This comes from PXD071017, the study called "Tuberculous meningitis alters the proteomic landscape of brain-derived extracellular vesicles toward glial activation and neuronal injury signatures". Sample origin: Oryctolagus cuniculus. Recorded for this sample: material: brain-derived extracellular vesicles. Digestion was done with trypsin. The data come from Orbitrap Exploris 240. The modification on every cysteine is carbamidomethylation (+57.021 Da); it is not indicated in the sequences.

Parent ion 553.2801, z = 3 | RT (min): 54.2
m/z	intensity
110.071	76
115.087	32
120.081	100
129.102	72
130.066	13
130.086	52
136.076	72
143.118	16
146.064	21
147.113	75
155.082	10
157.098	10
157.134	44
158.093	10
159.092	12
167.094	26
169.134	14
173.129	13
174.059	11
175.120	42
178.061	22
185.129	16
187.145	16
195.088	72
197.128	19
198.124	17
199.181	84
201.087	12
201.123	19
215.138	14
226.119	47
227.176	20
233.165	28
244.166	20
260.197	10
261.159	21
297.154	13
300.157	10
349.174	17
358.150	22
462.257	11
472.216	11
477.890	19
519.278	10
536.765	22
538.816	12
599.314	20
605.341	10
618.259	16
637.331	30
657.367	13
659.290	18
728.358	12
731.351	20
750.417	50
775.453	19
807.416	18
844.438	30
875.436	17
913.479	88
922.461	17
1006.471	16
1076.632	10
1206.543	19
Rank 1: LLPQAEMFEHLSDK, probability 99%
Calculated mass: 1656.8181 Da; Share of listed intensity explained: 38%; Bonds covered: 9 of 13; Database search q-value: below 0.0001; Source protein: Actin cross-linking family 7 (MACF1, A0A5F9DUI0); Precursor neutral mass: 1656.818 Da; Stretches of unproven order: P3-Q4, A5-E6, S12-D13
Annotated peaks: 147.113: y1 | 349.174: y3 | 462.257: y4 | 599.314: y5 | 300.157: y5²⁺ | 728.358: y6 | 875.436: y7 | 1006.471: y8 | 1206.543: y10 | 477.890: y12³⁺ | 227.176: b2 | 129.102: y1-H2O | 130.086: y1-NH3 | 659.290: y11-NH3²⁺ | 199.181: a2 | 297.154: int PQA | 110.071: imm(H) | 120.081: imm(F)